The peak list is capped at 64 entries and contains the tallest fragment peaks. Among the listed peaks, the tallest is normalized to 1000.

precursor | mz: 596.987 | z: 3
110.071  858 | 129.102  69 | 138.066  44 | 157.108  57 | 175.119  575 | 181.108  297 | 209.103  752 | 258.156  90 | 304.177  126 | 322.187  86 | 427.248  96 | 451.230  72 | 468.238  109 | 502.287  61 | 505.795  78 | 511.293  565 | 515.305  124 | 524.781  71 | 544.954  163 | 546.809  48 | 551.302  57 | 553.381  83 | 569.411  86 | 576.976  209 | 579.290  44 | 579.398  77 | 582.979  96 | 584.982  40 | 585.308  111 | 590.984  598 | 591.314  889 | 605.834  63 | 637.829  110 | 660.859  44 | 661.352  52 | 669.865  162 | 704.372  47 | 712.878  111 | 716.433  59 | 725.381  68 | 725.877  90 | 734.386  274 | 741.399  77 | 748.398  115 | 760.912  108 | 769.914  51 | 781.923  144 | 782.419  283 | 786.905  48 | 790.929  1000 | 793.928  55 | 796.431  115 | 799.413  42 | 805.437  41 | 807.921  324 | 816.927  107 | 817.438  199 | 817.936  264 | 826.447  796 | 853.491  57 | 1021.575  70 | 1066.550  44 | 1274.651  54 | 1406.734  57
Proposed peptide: HALEQAERLPEPSRR
ID confidence: 99%
Molecular formula: C75H125N27O24 | Share of listed intensity explained: 76% | Backbone bonds with an ion: 10 of 14 | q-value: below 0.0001 | Source protein: SufBD protein (Amuc_0489, B2UNV7) | Taxon: Akkermansia muciniphila | Order not shown by the fragments: A6-E7, P10-E11, P12-R14
Fragment annotation:
  110.071 imm. H
  157.108 y1-H2O
  175.119 y1
  181.108 a2
  209.103 b2
  258.156 y4^2+
  304.177 b3-H2O
  322.187 b3
  451.230 b4
  468.238 b8^2+
  505.795 y8^2+
  515.305 y4
  524.781 b9^2+
  551.302 y14^3+
  579.290 b5
  590.984 prec-H2O^3+
  591.314 prec-NH3^3+
  605.834 y10^2+
  637.829 b11^2+
  660.859 y11-H2O^2+
  661.352 y11-NH3^2+
  669.865 y11^2+
  725.381 y12-H2O^2+
  725.877 y12-NH3^2+
  734.386 y12^2+
  741.399 y6
  781.923 y13-H2O^2+
  782.419 y13-NH3^2+
  790.929 y13^2+
  799.413 b14-NH3^2+
  807.921 b14^2+
  817.438 y14-H2O^2+
  817.936 y14-NH3^2+
  826.447 y14^2+
  1274.651 b11

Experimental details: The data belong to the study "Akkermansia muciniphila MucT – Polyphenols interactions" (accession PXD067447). The specimen is from Akkermansia muciniphila ATCC BAA-835. The sample: strain: MucT (ATCC BAA-835); material: cells; medium: basal medium; treatment: vehicle control; time: 12 h. Peptides were generated by digestion with trypsin. The peptide ions were fragmented by HCD; the mass spectrometer was Orbitrap Exploris 480.